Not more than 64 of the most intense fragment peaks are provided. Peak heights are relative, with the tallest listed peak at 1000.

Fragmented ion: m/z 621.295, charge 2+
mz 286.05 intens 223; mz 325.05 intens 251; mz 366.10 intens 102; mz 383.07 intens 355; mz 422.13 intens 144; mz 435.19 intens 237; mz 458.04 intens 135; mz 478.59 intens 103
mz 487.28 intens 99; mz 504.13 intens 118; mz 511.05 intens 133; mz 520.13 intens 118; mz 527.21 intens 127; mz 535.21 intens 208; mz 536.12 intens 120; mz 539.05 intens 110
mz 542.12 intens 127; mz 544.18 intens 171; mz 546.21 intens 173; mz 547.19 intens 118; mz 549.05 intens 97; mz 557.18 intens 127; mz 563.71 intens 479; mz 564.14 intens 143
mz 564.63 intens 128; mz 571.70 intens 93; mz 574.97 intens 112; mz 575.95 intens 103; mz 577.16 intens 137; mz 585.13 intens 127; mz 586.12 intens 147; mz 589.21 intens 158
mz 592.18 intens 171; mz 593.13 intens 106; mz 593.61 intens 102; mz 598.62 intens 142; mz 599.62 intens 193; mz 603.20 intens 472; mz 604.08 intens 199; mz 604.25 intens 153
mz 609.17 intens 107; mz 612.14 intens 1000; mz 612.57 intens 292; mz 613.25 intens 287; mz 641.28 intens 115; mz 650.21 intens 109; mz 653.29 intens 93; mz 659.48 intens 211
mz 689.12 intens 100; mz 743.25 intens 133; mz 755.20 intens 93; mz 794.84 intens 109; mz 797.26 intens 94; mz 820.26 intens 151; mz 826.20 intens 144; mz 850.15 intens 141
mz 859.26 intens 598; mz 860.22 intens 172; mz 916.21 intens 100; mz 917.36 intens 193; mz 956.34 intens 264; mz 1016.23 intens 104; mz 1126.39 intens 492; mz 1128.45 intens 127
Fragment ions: [(286.05, "b3"), (366.10, "y7^2 or b4-NH3"), (383.07, "b4"), (478.59, "y9^2"), (511.05, "b5"), (546.21, "y5"), (563.71, "y11^2"), (612.14, "parent-H2O^2"), (859.26, "y8"), (860.22, "y8 M+1"), (956.34, "y9"), (1126.39, "y11")]
Top candidate: DVAPQGKDM[Oxidation]PPA [likely, 75%]
Observed mass: 1240.575 Da

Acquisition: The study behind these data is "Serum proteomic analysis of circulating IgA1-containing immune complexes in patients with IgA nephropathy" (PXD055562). The sample derives from Homo sapiens. Enzyme used for proteolysis: trypsin. MS instrument: LTQ Orbitrap Velos | fragmentation: CID. Fragments were measured at unit resolution, so match them within 0.5 m/z.